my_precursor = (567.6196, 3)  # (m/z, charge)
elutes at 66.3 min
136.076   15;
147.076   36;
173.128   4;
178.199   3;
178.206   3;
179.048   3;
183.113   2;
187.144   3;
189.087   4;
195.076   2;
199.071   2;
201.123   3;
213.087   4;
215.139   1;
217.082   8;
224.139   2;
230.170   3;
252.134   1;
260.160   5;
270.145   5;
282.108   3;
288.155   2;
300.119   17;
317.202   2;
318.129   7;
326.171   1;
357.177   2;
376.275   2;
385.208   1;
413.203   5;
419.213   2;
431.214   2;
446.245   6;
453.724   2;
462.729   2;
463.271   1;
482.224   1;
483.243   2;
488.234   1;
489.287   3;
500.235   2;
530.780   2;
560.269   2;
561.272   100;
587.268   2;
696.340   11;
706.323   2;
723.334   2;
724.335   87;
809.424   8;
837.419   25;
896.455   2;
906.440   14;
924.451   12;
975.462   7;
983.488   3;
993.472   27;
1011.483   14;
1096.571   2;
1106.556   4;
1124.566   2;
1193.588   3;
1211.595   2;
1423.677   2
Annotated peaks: {"y1 +Q": 147.076, "y2 +I": 260.160, "b1 +[TMT6plex]-S": 317.202, "b2 +E": 446.245, "b3 +D": 561.272, "b4 +Y": 724.335, "b5 +L": 837.419, "b6 +S": 924.451, "b7 +S": 1011.483, "b8 +I": 1124.566, "b9 +S": 1211.595, "b4-H2O": 706.323, "b6-H2O": 906.440, "b7-H2O": 993.472, "b8-H2O": 1106.556, "b9-H2O": 1193.588, "b11-H2O": 1423.677, "a4": 696.340, "a5": 809.424, "a6": 896.455, "a7": 983.488, "a8": 1096.571, "internal LS-CO": 173.128, "internal LS-H2O": 183.113, "internal TI-CO": 187.144, "internal SE-CO": 189.087, "internal SE-H2O": 199.071, "internal LS": 201.123, "internal TI": 215.139, "internal SE": 217.082, "internal LSS-H2O": 270.145, "internal LSS": 288.155, "internal SET-H2O": 300.119, "internal SET": 318.129, "internal ISET": 431.214, "immonium Y": 136.076, "tag ion": 230.170}
ID: [TMT6plex]-SEDYLSSISETIQ (prob. 0.99)
Mods: a TMT 6/10/11-plex tag on the N-terminus | Chemical formula: C70[13C]4H118N15[15N]O29 | Calculated monoisotopic mass: 1699.8355 Da | Precursor mass error: +0.9 ppm | Matched intensity: 88% | Bond coverage: 11 of 12 | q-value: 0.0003 | Neutral mass: 1699.837 Da

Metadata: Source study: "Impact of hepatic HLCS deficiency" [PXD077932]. The material is from Mus musculus. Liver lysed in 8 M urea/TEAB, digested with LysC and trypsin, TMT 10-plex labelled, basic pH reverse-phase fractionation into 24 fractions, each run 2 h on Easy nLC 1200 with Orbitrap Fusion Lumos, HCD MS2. Protease used: trypsin. Tandem mass spectra were obtained on Orbitrap Fusion Lumos by means of HCD fragmentation.